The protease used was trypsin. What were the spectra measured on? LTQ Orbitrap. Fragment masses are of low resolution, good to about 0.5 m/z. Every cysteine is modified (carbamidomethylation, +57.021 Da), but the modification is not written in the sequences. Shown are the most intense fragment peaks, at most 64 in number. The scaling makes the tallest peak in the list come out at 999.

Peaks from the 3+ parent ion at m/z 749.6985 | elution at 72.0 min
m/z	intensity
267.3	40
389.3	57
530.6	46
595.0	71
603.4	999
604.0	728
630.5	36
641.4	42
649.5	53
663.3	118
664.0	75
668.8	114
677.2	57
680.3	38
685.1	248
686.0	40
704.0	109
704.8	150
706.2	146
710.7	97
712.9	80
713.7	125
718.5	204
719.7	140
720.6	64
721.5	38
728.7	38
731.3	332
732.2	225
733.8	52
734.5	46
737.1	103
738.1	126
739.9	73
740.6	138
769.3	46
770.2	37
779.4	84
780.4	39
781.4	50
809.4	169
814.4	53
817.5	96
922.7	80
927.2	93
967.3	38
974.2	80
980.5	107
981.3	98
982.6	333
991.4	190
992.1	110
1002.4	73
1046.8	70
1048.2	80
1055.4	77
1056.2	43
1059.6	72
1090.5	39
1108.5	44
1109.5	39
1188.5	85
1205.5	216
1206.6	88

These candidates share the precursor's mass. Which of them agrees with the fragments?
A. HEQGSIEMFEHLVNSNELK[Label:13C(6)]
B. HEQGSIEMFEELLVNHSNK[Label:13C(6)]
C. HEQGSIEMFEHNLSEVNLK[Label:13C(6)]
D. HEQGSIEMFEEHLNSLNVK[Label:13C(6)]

Select A (HEQGSIEMFEHLVNSNELK[Label:13C(6)]). b and y ions matched to peaks: 18 for A, 14 for B, 15 for C and 13 for D.

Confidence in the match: secure
Interpreted peaks:
- 267.3: b2
- 663.3: b11^2+
- 668.8: y11^2+
- 704.0: y18^3+
- 719.7: b12^2+
- 733.8: y12^2+
- 769.3: b13^2+
- 781.4: b7
- 809.4: y7
- 817.5: b14-H2O^2+
- 922.7: y8
- 927.2: y16^2+ or b16^2+
- 991.4: b17^2+ or y17^2+
- 1048.2: b18^2+
- 1055.4: y18^2+
- 1188.5: b10 or y10